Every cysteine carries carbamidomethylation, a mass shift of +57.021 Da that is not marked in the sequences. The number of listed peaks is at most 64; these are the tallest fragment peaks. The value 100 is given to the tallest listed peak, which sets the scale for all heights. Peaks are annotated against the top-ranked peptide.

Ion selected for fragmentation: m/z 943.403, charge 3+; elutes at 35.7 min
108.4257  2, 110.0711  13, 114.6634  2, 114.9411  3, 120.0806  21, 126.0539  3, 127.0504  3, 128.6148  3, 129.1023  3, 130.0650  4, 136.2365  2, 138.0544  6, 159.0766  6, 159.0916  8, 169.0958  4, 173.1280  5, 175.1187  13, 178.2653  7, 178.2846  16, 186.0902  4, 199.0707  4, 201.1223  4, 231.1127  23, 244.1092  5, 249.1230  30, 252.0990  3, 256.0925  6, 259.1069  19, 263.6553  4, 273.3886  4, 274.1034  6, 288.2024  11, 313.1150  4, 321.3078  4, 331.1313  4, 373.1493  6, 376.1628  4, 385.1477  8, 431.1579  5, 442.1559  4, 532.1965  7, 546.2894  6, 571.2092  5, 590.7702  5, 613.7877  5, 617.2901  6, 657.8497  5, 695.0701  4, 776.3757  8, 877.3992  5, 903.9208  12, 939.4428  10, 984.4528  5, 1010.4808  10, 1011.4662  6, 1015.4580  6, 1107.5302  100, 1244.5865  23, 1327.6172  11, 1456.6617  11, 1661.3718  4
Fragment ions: 110.07 imm H, 120.08 imm F, 159.08 internal TG, 159.09 imm W, 169.10 internal PA, 173.13 internal TV-CO, 175.12 y1, 201.12 internal TV, 244.11 internal GW, 249.12 a2, 256.09 internal GDT-H2O, 259.11 b2-H2O, 274.10 internal GDT, 288.20 y2, 373.15 internal EGW, 431.16 b4-H2O, 532.20 b5-H2O, 546.29 y4, 613.79 y10-H2O++, 776.38 y6, 939.44 y7, 1010.48 y8, 1107.53 y9, 1244.59 y10, 1327.62 y11-CH4SO, 1456.66 y12-CH4SO
Possible identities:
* EFGDTGEGWETVEM[Oxidation]HPAYTEEELR, fairly confident, 90%
Molecular formula: C122H174N30O46S
Calculated mass: 2827.1919 Da
Matched intensity: 65%
Bonds covered: 8 of 23
Protein match: Nucleobindin-1 (NUCB1, Q02818)
Position in protein: 325-348
Species: Homo sapiens
Stretches of unproven order: E1-M14, T19-E20

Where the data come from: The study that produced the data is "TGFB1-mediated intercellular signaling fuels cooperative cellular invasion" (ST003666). Species of origin: Homo sapiens. Sample details: material: conditioned medium; strain: follower subpopulation. The proteins underwent trypsin digestion. Mass spectrometer: Thermo Orbitrap Fusion Lumos Tribrid. Fragmentation method: HCD.